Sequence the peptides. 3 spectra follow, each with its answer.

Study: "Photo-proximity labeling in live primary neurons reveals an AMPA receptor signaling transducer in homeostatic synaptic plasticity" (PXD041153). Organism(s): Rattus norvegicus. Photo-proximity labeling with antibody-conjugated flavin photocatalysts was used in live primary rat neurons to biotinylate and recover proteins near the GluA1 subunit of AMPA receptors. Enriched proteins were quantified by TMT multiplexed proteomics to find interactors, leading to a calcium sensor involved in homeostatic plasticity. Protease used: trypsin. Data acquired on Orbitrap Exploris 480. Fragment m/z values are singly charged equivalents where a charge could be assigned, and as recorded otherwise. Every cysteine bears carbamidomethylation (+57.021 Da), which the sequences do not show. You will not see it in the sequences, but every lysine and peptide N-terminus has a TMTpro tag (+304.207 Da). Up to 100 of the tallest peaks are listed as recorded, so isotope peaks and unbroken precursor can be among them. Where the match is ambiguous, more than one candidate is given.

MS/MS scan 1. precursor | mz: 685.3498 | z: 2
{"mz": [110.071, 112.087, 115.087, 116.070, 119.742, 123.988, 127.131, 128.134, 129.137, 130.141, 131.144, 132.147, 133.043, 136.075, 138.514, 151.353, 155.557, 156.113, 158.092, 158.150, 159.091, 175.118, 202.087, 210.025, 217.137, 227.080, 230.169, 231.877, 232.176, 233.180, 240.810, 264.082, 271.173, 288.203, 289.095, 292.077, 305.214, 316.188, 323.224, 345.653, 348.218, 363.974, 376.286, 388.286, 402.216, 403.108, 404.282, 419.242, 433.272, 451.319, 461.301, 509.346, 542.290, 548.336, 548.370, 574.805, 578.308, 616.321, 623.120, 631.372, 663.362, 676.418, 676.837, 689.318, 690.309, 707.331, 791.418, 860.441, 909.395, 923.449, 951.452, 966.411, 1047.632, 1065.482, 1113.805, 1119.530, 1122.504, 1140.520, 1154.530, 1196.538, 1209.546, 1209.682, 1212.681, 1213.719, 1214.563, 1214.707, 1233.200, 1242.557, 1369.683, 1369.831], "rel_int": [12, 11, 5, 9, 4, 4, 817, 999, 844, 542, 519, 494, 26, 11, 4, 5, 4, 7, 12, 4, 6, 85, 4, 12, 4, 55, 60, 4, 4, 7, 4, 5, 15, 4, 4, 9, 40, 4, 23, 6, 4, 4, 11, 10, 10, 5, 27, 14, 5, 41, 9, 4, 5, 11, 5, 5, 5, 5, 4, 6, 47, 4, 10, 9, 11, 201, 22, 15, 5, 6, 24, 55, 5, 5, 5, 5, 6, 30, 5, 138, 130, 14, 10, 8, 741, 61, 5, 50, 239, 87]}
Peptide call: VGSDQCMLR
How sure: almost certain
Lower-ranked matches: none
Fragment assignments: 112.087 -> imm(R-NH3), 127.131 -> reporter, 128.134 -> reporter, 129.137 -> reporter, 130.141 -> reporter, 131.144 -> reporter, 132.147 -> reporter, 133.043 -> imm(C(cam)), 158.092 -> y1-NH3, 175.118 -> y1, 271.173 -> y2-NH3, 288.203 -> y2, 305.214 -> tag ion, 345.653 -> y5-NH3^2, 376.286 -> a1, 402.216 -> y3-NH3, 404.282 -> b1, 419.242 -> y3, 461.301 -> b2, 548.336 -> b3, 663.362 -> b4, 676.837 -> precursor-NH3^2, 690.309 -> y5-NH3, 707.331 -> y5, 791.418 -> b5, 909.395 -> y7, 923.449 -> a6, 951.452 -> b6, 966.411 -> y8, 1369.683 -> precursor

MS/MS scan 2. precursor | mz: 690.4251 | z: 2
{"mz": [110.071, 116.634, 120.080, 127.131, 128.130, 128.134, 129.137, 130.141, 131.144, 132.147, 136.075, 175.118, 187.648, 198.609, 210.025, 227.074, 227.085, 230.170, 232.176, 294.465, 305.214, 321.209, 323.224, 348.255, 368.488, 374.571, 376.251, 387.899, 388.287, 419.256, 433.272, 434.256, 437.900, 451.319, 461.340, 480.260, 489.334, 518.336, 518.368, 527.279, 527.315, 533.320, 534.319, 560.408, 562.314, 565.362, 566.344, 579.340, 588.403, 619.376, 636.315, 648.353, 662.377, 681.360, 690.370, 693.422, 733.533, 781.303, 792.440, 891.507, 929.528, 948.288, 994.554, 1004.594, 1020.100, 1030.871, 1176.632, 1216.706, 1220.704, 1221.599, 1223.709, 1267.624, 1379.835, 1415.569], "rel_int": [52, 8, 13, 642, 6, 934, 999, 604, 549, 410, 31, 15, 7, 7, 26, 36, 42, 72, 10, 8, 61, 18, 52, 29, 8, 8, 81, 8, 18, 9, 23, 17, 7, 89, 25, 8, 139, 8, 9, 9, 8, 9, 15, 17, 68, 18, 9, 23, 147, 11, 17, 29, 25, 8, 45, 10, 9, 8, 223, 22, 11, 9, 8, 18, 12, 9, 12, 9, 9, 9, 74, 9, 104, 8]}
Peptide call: ALVPEDK
How sure: highly likely
Lower-ranked matches: none
Fragment assignments: 127.131 -> reporter, 128.130 -> reporter, 128.134 -> reporter, 129.137 -> reporter, 130.141 -> reporter, 131.144 -> reporter, 132.147 -> reporter, 305.214 -> tag ion, 348.255 -> a1, 376.251 -> b1, 451.319 -> y1, 461.340 -> a2, 489.334 -> b2, 560.408 -> a3, 566.344 -> y2, 588.403 -> b3, 792.440 -> y4, 891.507 -> y5, 929.528 -> b6, 1004.594 -> y6, 1379.835 -> precursor

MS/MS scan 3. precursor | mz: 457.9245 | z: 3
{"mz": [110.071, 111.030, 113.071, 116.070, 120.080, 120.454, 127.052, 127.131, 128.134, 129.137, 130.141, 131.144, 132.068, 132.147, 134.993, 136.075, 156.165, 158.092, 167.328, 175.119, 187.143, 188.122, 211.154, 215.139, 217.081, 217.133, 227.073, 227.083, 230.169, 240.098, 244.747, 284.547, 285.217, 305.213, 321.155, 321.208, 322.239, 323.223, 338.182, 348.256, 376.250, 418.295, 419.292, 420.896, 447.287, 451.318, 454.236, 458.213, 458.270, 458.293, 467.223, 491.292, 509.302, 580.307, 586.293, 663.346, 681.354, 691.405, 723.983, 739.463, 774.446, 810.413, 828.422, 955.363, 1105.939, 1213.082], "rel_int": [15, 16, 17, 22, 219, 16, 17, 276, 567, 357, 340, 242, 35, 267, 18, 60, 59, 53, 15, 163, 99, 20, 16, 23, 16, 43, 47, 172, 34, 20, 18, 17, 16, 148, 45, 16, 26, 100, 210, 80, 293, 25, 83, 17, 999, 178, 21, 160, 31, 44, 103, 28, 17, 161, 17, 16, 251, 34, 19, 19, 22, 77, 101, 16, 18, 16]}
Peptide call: AAPFTLEYR
How sure: almost certain
Lower-ranked matches: none
Fragment assignments: 120.080 -> imm(F), 127.131 -> reporter, 128.134 -> reporter, 129.137 -> reporter, 130.141 -> reporter, 131.144 -> reporter, 132.147 -> reporter, 136.075 -> imm(Y), 158.092 -> y1-NH3, 175.119 -> y1, 187.143 -> int(TL-CO), 215.139 -> int(TL), 305.213 -> tag ion, 321.155 -> y2-NH3, 338.182 -> y2, 348.256 -> a1, 376.250 -> b1, 419.292 -> a2, 447.287 -> b2, 454.236 -> y7-H2O^2, 467.223 -> y3, 580.307 -> y4, 663.346 -> y5-H2O, 681.354 -> y5, 691.405 -> b4, 774.446 -> b5-H2O, 810.413 -> y6-H2O, 828.422 -> y6